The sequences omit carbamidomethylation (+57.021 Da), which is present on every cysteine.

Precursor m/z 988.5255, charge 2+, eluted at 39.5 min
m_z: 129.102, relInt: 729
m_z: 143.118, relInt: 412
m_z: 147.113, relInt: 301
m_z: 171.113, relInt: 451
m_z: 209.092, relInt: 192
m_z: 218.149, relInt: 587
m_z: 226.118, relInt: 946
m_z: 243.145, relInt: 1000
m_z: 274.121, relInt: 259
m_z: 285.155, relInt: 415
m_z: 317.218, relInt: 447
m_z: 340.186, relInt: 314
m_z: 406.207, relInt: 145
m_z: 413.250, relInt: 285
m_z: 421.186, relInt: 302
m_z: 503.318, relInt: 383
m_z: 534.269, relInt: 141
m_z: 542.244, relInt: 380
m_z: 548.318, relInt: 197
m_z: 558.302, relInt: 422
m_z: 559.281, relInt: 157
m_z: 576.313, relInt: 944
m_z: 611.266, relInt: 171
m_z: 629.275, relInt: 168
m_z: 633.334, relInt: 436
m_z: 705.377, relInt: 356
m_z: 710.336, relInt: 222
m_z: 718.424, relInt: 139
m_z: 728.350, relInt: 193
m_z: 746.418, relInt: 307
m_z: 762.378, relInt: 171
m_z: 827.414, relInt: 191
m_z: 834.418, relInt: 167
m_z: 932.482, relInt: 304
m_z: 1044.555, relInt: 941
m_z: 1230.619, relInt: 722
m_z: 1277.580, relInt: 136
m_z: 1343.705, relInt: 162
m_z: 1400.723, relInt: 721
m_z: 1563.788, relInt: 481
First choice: AVNKYGIGEPLESDSVVAK 99%
Chemical formula: C87H142N22O30; Calculated mass: 1975.0262 Da; Mass error: +5.2 ppm; Intensity explained: 81%; From protein: Titin (TTN, Q8WZ42); Protein's organism: Homo sapiens; Order not fixed by the main ion series: A1-V2, G8-E9, P10-L11, S13-D14, S15-V16
Annotation: 243.15 [int(NK)], 576.31 [b5], 1044.56 [y10], 129.10 [y1-H2O], 1230.62 [y12], 1400.72 [y14], 218.15 [y2], 1563.79 [y15], 171.11 [b2], 317.22 [y3], 633.33 [b6], 558.30 [b5-H2O], 285.16 [b3], 143.12 [a2], 503.32 [y5], 542.24 [int(PLESD)], 705.38 [y7], 340.19 [int(EPL)], 746.42 [b7], 932.48 [b9], 147.11 [y1], 413.25 [b4], 548.32 [a5], 629.28 [int(PLESDS)], 834.42 [y8], 1343.71 [y13], 559.28 [b5-NH3], 406.21 [int(NKY)], 718.42 [a7]

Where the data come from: Sample source (organism): Homo sapiens. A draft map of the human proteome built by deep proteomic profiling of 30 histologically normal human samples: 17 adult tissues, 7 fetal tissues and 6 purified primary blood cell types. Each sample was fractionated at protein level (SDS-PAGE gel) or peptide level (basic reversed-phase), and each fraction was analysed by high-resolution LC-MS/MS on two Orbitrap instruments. Sample conditions: clinical group: histologically normal; time: fetal; material: heart; extract: basic reversed-phase peptide fractionation; method: basic reversed-phase fractionation, LTQ Orbitrap Elite; fraction: 23. The proteins underwent trypsin digestion. Fragmentation method: HCD.